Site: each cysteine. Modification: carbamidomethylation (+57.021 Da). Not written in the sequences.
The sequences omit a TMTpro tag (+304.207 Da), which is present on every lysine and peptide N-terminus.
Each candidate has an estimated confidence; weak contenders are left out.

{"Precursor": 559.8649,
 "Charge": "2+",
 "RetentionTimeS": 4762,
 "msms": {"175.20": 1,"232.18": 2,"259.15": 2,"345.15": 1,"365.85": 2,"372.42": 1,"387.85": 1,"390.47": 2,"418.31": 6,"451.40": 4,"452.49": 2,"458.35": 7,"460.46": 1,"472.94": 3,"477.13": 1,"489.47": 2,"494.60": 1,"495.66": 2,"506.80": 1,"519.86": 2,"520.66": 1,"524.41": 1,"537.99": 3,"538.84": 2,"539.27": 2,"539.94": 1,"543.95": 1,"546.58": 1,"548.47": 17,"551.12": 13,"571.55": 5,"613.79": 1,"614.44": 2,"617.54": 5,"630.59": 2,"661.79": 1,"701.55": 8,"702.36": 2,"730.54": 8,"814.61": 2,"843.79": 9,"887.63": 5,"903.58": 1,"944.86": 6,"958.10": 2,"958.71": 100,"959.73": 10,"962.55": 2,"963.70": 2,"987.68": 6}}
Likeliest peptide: LAQLITR (50%); alternatively LAQIITR (50%)
The I/L forms fit the peaks equally well.
Interpreted peaks (top candidate):
259.15 → y2-NH3
418.31 → b1
489.47 → b2
551.12 → precursor-H2O^2
617.54 → b3
701.55 → y6
702.36 → y6 13C
730.54 → b4
843.79 → b5
944.86 → b6

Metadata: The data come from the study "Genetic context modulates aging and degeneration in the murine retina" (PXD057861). Organism of origin: Mus musculus. The peptides come from proteins digested with trypsin. Setup: Orbitrap Eclipse, CID. MS2 resolution: low (0.5 m/z tolerance).